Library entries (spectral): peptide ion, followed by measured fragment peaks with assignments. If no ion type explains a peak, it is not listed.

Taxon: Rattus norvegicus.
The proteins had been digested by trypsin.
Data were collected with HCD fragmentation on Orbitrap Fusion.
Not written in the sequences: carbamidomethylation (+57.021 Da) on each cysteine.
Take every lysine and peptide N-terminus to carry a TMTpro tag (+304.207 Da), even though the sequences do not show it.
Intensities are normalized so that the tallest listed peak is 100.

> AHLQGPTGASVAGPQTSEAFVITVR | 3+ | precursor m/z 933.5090
155.081 [7] internal-GP | 175.119 [26] y1 | 226.118 [26] internal-PQ | 238.118 [11] internal-GPT-H2O | 256.129 [9] internal-GPT |
257.159 [18] b2²⁺ | 305.214 [24] tag ion | 313.700 [10] b3²⁺ | 327.166 [13] internal-PQT | 348.256 [11] a1 |
375.235 [16] y3 | 376.251 [55] b1 | 377.730 [40] b4²⁺ | 406.241 [50] b5²⁺ | 454.767 [11] b6²⁺ |
485.315 [17] a2 | 488.319 [16] y4 | 496.286 [33] b7-H2O²⁺ | 505.291 [11] b7²⁺ | 513.310 [100] b2 |
524.796 [41] b8-H2O²⁺ | 533.801 [28] b8²⁺ | 560.315 [8] b9-H2O²⁺ | 569.320 [31] b9²⁺ | 587.386 [15] y5 |
598.399 [19] a3 | 603.831 [77] b10-H2O²⁺ | 612.836 [14] b10²⁺ | 626.394 [60] b3 | 653.365 [15] b11-H2O²⁺ |
726.457 [9] a4 | 734.456 [11] y6 | 754.453 [73] b4 | 805.493 [32] y7 | 811.474 [32] b5 |
1021.567 [35] y9 | 1122.614 [33] y10 | 1233.646 [8] y11-NH3 | 1347.724 [22] y12 | 1404.745 [37] y13 |
1475.783 [29] y14
ID confidence: 99%

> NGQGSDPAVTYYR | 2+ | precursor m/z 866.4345
136.076 [4] immonium Y | 141.102 [1] internal-PA-CO | 158.092 [3] y1-NH3 | 169.097 [5] internal-PA | 175.119 [7] y1 |
237.123 [2] internal-TY-CO | 265.118 [1] internal-TY | 268.165 [3] internal-PAV | 305.214 [3] tag ion | 321.155 [5] y2-NH3 |
338.182 [2] y2 | 369.213 [2] internal-PAVT | 391.262 [2] a1 | 419.257 [8] b1 | 476.279 [3] b2 |
484.219 [2] y3-NH3 | 501.246 [3] y3 | 532.276 [3] internal-PAVTY | 576.342 [2] a3 | 585.267 [1] y4-NH3 |
602.293 [4] y4 | 604.337 [4] b3 | 661.359 [1] b4 | 701.362 [1] y5 | 748.391 [3] b5 |
845.406 [2] b6-H2O | 846.392 [2] b6-NH3 | 851.440 [5] y7-H2O | 852.422 [4] y7-NH3 | 863.418 [17] b6 |
869.451 [100] y7 | 1031.506 [2] b8 | 1128.534 [2] y10
ID confidence: 99%

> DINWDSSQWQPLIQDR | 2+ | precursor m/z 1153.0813
158.092 [13] y1-NH3 | 159.092 [11] immonium W | 175.119 [69] y1 | 183.149 [11] internal-PL-CO | 211.144 [13] internal-PL |
290.146 [6] y2 | 305.214 [20] tag ion | 324.228 [5] internal-PLI | 418.204 [15] y3 | 420.241 [100] b1 |
452.285 [7] internal-QPLI | 505.329 [7] a2 | 531.288 [10] y4 | 533.326 [18] b2 | 567.313 [8] internal-PLIQD |
619.373 [6] a3 | 647.368 [34] b3 | 724.397 [7] y6-NH3 | 741.425 [50] y6 | 805.452 [6] a4 |
833.444 [7] b4 | 852.456 [7] y7-NH3 | 869.485 [5] y7 | 948.474 [22] b5 | 1055.562 [7] y8 |
1056.562 [8] y8 iso1 | 1357.684 [26] y11 | 1472.708 [6] y12 | 1473.709 [7] y12 iso1
ID confidence: 99%

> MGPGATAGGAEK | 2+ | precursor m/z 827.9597
155.081 [4] internal-GP | 226.118 [4] internal-PGA | 305.214 [49] tag ion | 408.260 [44] a1 | 436.254 [100] b1 |
451.319 [58] y1 | 455.224 [3] internal-PGATAG | 493.276 [41] b2 | 562.351 [5] y2-H2O | 580.362 [21] y2 |
647.350 [24] b4 | 651.399 [10] y3 | 690.393 [13] a5 | 708.421 [21] y4 | 718.387 [29] b5 |
765.442 [47] y5 | 801.422 [6] b6-H2O | 819.435 [23] b6 | 836.478 [24] y6 | 862.476 [4] a7 |
872.459 [5] b7-H2O | 890.472 [9] b7 | 937.526 [22] y7 | 947.493 [10] b8 | 1004.515 [10] b9 |
1008.560 [7] y8 | 1075.550 [10] b10 | 1162.636 [13] y10 | 1201.646 [3] y11-H2O | 1204.594 [7] b11 |
1219.657 [21] y11
ID confidence: 99%

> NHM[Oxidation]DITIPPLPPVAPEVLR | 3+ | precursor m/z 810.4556
158.092 [9] y1-NH3 | 167.118 [11] internal-PP-CO | 169.133 [23] internal-PV-CO | 175.119 [36] y1 | 183.149 [17] internal-IP-CO |
195.113 [31] internal-PP | 197.128 [19] internal-PV | 211.144 [14] internal-IP | 227.103 [11] internal-PE | 268.165 [14] internal-PVA |
278.661 [36] b2²⁺ | 288.203 [9] y2 | 294.181 [10] internal-PPV | 305.214 [19] tag ion | 308.196 [50] internal-IPP |
326.171 [9] internal-PEV | 352.179 [25] b3²⁺ | 365.218 [24] internal-PPVA | 387.271 [17] y3 | 401.178 [10] b4-NH3²⁺ |
405.250 [9] internal-PPLP | 409.692 [72] b4²⁺ | 419.257 [40] b1 | 440.765 [11] y8²⁺ | 489.292 [58] y9²⁺ |
507.753 [61] b6-H2O²⁺ | 528.321 [22] a2 | 556.316 [47] b2 | 613.366 [35] y5 | 642.887 [17] y12²⁺ |
684.404 [33] y6 | 754.380 [22] b4-CH4SO | 783.472 [15] y7 | 818.379 [10] b4 | 880.525 [65] y8 |
977.577 [100] y9 | 1014.500 [12] b6-H2O | 1090.662 [14] y10 | 1187.715 [18] y11 | 1284.766 [42] y12
ID confidence: 99%

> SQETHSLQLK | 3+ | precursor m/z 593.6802
173.128 [9] internal-SL-CO | 201.123 [6] internal-SL | 207.088 [8] internal-HS-H2O | 211.119 [8] internal-TH-CO | 225.098 [16] internal-HS |
239.114 [15] internal-TH | 242.150 [4] internal-LQ | 305.214 [22] tag ion | 308.135 [8] internal-THS-H2O | 326.145 [5] internal-THS |
392.246 [20] b1 | 435.225 [18] b5-H2O²⁺ | 444.230 [37] b5²⁺ | 451.319 [100] y1 | 478.741 [57] b6-H2O²⁺ |
487.746 [48] b6²⁺ | 502.293 [5] b2-H2O | 515.323 [4] y6²⁺ | 520.304 [29] b2 | 535.283 [16] b7-H2O²⁺ |
544.288 [6] b7²⁺ | 564.403 [57] y2 | 599.312 [4] b8-H2O²⁺ | 608.318 [6] b8²⁺ | 621.352 [13] a3 |
649.347 [78] b3 | 674.452 [11] y3-H2O | 675.434 [25] y3-NH3 | 692.462 [26] y3 | 722.400 [16] a4 |
732.384 [39] b4-H2O | 750.394 [81] b4 | 805.546 [17] y4 | 874.567 [5] y5-H2O | 887.453 [6] b5 |
892.577 [17] y5
ID confidence: 99%